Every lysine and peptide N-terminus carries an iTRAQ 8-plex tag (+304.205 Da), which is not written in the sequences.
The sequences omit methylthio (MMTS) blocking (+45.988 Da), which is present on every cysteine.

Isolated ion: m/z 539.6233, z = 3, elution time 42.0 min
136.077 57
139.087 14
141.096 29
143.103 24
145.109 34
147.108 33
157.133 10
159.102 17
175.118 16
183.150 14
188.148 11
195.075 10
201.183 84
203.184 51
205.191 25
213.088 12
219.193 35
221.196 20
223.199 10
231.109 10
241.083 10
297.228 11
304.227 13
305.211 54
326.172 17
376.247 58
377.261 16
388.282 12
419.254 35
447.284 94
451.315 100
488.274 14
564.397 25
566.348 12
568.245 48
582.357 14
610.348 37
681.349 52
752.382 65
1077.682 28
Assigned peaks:
y1 +K 451.315
y2 +D 566.348
b1 +N 419.254
b2 +C 568.245
b3 +L 681.349
b4 +A 752.382
intact tag 305.211
Putative peptide: NCLALADDK - 99%
Molecular formula: C54[13C]14H117N17[15N]2O21S2 | Precursor error: -2.6 ppm | Share of listed intensity explained: 30% | Bond coverage: 6 of 8 | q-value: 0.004 | From protein: Core histone macro-H2A.1 (MACROH2A1, O75367) | Species: Homo sapiens | Observed mass: 1615.848 Da | Residues whose order the peaks leave open: L5-D7

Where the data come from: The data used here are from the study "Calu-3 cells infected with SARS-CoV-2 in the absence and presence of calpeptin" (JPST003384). The sample was obtained from Homo sapiens. Sample conditions: strain: Calu-3; material: cells. Digestion was done with trypsin. Recorded on TripleTOF 5600.